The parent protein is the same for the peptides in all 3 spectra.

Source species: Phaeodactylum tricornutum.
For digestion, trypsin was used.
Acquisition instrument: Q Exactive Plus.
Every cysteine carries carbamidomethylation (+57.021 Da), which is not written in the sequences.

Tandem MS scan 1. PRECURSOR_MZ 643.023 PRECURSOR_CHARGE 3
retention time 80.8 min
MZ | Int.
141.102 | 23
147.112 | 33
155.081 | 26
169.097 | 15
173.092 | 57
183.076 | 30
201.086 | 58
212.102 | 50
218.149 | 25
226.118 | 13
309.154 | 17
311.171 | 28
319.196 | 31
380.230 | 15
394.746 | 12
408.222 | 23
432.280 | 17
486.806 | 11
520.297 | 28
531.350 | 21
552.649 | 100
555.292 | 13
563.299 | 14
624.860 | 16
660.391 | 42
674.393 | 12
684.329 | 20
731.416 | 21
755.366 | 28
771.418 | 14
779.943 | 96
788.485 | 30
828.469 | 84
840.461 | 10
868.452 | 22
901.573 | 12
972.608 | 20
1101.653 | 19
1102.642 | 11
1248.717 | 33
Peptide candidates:
* EAAPPNVFEALKEVLTAK - 99%
Peak assignments: y1+ = 147.112 | y2+ = 218.149 | y3+ = 319.196 | y4+ = 432.280 | y5+ = 531.350 | y6+ = 660.391 | y7+ = 788.485 | y7++ = 394.746 | y8+ = 901.573 | y9+ = 972.608 | y9++ = 486.806 | y10+ = 1101.653 | y11+ = 1248.717 | y11++ = 624.860 | y12++ = 674.393 | y13++ = 731.416 | y14++ = 779.943 | y15++ = 828.469 | y15+++ = 552.649 | b2+ = 201.086 | b2-H2O+ = 183.076 | a2+ = 173.092 | internal AP-CO = 141.102 | internal AP = 169.097 | internal PN = 212.102 | internal PPN = 309.154 | internal PNV = 311.171 | internal PPNV = 408.222 | internal PPNVF = 555.292 | internal PPNVFE = 684.329

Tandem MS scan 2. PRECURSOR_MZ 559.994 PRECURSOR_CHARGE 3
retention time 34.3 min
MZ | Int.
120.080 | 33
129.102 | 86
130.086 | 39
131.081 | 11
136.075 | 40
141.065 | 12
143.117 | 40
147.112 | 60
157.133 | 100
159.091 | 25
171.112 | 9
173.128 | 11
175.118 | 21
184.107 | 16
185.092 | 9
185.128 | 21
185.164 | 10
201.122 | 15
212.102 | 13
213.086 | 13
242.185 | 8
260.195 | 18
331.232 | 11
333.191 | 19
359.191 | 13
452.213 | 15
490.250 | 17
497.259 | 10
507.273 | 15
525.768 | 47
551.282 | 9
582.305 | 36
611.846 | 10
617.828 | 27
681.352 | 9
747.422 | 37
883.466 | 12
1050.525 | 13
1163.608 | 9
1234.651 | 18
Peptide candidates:
* AIGTIHREDVAALAIK - 99%
Peak assignments: y1+ = 147.112 | y2+ = 260.195 | y3+ = 331.232 | y11++ = 611.846 | y14++ = 747.422 | b2+ = 185.128 | b9++ = 497.259 | b11+ = 1163.608 | b11++ = 582.305 | b12+ = 1234.651 | b12++ = 617.828 | y1-H2O+ = 129.102 | y1-NH3+ = 130.086 | y2-H2O+ = 242.185 | a2+ = 157.133 | internal IG-CO = 143.117 | internal IG = 171.112

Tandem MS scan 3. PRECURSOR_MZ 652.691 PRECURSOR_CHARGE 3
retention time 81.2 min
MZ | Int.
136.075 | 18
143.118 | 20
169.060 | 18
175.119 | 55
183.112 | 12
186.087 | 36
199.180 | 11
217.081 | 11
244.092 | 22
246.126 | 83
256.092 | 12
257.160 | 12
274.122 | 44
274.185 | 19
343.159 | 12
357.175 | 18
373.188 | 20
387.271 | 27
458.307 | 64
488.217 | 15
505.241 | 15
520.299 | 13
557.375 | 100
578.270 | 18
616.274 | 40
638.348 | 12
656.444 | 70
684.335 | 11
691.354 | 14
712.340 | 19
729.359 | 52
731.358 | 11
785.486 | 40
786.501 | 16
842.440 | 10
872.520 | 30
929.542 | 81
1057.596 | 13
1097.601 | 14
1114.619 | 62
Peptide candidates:
* CIVDQLLGQGSEVVALVR - 99%
Peak assignments: y1+ = 175.119 | y2+ = 274.185 | y3+ = 387.271 | y4+ = 458.307 | y5+ = 557.375 | y6+ = 656.444 | y7+ = 785.486 | y8+ = 872.520 | y9+ = 929.542 | y10+ = 1057.596 | y11+ = 1114.619 | b2+ = 274.122 | b3+ = 373.188 | b4+ = 488.217 | b5+ = 616.274 | b6+ = 729.359 | b7+ = 842.440 | y2-NH3+ = 257.160 | y10-H2O++ = 520.299 | y11-NH3+ = 1097.601 | a2+ = 246.126 | internal GQ = 186.087 | internal SE = 217.081 | internal DQ = 244.092 | internal VDQ = 343.159 | internal DQL = 357.175

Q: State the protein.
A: NAD(P)-binding domain-containing protein (PHATRDRAFT_26382, B7FVE3).

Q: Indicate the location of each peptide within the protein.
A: CIVDQLLGQGSEVVALVR (58-75), EAAPPNVFEALKEVLTAK (160-177), AIGTIHREDVAALAIK (218-233).

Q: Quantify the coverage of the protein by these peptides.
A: The peptides cover 52 of the 267 residues, i.e. 19%.